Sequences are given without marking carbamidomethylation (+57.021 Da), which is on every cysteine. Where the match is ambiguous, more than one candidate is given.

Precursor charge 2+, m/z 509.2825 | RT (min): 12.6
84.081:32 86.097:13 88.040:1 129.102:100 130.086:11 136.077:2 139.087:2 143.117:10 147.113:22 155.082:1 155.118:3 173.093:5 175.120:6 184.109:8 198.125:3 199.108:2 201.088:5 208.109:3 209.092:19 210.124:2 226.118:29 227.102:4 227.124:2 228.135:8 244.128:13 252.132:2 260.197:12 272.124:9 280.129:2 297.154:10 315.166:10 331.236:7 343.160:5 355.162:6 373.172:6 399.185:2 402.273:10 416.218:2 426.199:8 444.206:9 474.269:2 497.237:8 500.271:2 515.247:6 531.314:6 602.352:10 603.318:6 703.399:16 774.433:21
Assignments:
147.113,y1
260.197,y2
331.236,y3
402.273,y4
531.314,y5
602.352,y6
703.399,y7
774.433,y8
244.128,b2
315.166,b3
416.218,b4
129.102,y1-18
130.086,y1-17
226.118,b2-18
227.102,b2-17
297.154,b3-18
399.185,b4-17
88.040,a1
500.271,parent-18^2
155.082,int AT-18
173.093,int AT
201.088,int AE
272.124,int AEA
343.160,int AEAA
373.172,int ATAE
84.081,imm. K-17
86.097,imm. L/I
Best hit: DKATAEAALK
Match confidence: confident
Runners-up: n/a
PTMs: none | Molecular formula: C43H76N12O16 | Monoisotopic mass: 1016.5502 Da | Error: +0.2 ppm | Bonds covered: 8 of 9 | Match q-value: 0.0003 | Precursor neutral mass: 1016.550 Da | Order not fixed by the main ion series: D1-K2

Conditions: The analysed material came from Hyphomicrobium sp. MC8b. Sample conditions: strain: MC8b; material: cells; medium: mineral minimal medium; time: exponential phase; genome: PRJEB40967. Proteins were proteolysed with trypsin. Instrument | Q Exactive HF.